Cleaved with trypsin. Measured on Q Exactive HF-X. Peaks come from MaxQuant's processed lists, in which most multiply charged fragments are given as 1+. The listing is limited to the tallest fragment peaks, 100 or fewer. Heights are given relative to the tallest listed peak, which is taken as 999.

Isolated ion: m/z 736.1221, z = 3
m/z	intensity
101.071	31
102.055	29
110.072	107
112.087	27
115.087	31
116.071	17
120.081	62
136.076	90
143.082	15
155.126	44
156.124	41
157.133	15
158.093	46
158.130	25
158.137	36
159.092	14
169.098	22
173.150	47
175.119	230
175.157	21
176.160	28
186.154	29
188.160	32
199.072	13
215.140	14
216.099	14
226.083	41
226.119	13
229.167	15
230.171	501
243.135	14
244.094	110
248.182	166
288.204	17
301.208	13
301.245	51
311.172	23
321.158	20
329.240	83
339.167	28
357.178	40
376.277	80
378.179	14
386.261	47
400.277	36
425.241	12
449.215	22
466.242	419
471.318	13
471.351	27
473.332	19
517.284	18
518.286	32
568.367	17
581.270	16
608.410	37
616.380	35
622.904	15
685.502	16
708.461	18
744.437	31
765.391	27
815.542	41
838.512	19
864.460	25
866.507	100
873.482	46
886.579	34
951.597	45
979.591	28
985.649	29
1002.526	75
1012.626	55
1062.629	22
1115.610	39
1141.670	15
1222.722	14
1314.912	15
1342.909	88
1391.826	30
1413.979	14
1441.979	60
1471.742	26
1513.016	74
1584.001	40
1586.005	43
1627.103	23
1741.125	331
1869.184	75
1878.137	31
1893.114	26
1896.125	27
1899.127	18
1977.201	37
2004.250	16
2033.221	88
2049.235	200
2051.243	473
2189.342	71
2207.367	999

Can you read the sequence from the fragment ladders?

The precursor has m/z 736.1221 and charge 3+, which gives a neutral mass of 2205.344 Da.

Here is the y series, read from the C-terminus and starting from water plus a proton (19.018):
y1 175.119: +156.101 = R
y ion 466.242: +291.123 = maybe Q + Y; order not shown
y ion 581.270: +115.028 = D
y ion 765.391: +184.121 = maybe A + L/I; order not shown
y ion 864.460: +99.069 = V
y ion 1391.826: +527.366 = a gap that this step does not resolve
y ion 1878.137: +486.311 = maybe E + K(+229.16); order not shown
From the last y ion to the whole peptide (MH+): 328.21 = V with the terminal +229.16

b ions, from the N-terminus, starting at a proton (1.007):
b1 329.240: +328.233 = V with the terminal +229.16
b3 815.542: +486.302 = maybe E + K(+229.16); order not shown
b4 886.579: +71.037 = A
b5 985.649: +99.070 = V
b6 1342.909: +357.260 = K(+229.16)
b7 1441.979: +99.070 = V
b8 1513.016: +71.037 = A
b10 1741.125: +228.109 = maybe D + L/I, or E + V, or M + P; order not shown
b ion 1869.184: +128.059 = maybe Q, or A + G; order not shown
From the last b ion to the whole peptide (MH+, less water): 319.16 = maybe R + Y; order not shown

b 1513.016 plus y 581.270 differs from the neutral mass plus two protons by 113.07 = L/I
b 1869.184 plus y 175.119 differs from the neutral mass plus two protons by 163.06 = Y

Putting the steps together: [TMT6plex]-V(486.302 Da)AVK[TMT6plex]VALD(128.059 Da)YR. This is not a full sequence. Read L as L or I.

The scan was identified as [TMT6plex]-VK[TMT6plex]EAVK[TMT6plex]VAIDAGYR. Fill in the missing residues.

Gap 486.302 -> K[TMT6plex]E (486.300)
Gap 128.059 -> AG (128.059)
Whole peptide: calculated 2205.345 Da, measured 2205.344.

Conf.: 99%
Marked peaks:
102.055 → imm E
112.087 → imm R-NH3
136.076 → imm Y
158.093 → y1-NH3
175.119 → y1
230.171 → whole tag
244.094 → int. DAG
301.245 → a1
321.158 → y2-NH3
329.240 → b1
339.167 → y6-NH3++
357.178 → int. IDAG
378.179 → y3-NH3
449.215 → y4-NH3
466.242 → y4
581.270 → y5
765.391 → y7
815.542 → b3
864.460 → y8
886.579 → b4
985.649 → b5
1314.912 → a6
1342.909 → b6
1391.826 → y11
1413.979 → a7
1441.979 → b7
1513.016 → b8
1741.125 → b10
1869.184 → b12
1878.137 → y13